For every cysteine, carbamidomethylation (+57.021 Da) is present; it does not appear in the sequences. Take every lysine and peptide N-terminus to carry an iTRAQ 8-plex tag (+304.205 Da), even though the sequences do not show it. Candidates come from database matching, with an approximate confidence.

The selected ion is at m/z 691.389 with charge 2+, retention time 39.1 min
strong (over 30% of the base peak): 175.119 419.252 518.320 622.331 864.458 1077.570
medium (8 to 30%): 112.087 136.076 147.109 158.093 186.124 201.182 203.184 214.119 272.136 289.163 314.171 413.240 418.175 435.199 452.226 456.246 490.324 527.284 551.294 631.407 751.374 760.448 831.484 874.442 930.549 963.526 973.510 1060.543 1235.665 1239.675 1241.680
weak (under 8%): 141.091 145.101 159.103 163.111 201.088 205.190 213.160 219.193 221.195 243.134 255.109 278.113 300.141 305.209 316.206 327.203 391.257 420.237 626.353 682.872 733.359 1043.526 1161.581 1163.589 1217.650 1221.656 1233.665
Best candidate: NVIEAVYNR [very strong]
Chemical formula: C54[13C]7H100N17[15N]O18
Monoisotopic mass: 1380.7668 Da
Explained intensity: 57%
Backbone bonds with an ion: 8 of 8
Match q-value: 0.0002
Precursor neutral mass: 1380.763 Da
Fragment ions: imm R-NH3 = 112.087 | imm Y = 136.076 | y1-NH3 = 158.093 | y1 = 175.119 | int EA = 201.088 | int VI = 213.160 | int IE = 243.134 | y2-NH3 = 272.136 | int YN = 278.113 | y2 = 289.163 | int IEA = 314.171 | a1 = 391.257 | int VIEA = 413.240 | b1 = 419.252 | y3-NH3 = 435.199 | y3 = 452.226 | a2 = 490.324 | b2 = 518.320 | y4 = 551.294 | y5 = 622.331 | b3 = 631.407 | parent-NH3++ = 682.872 | y6-H2O = 733.359 | y6 = 751.374 | b4 = 760.448 | b5 = 831.484 | y7 = 864.458 | b6 = 930.549 | y8 = 963.526

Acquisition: The sample was prepared from Capra hircus. The proteins underwent trypsin digestion. Source instrument: Q Exactive HF.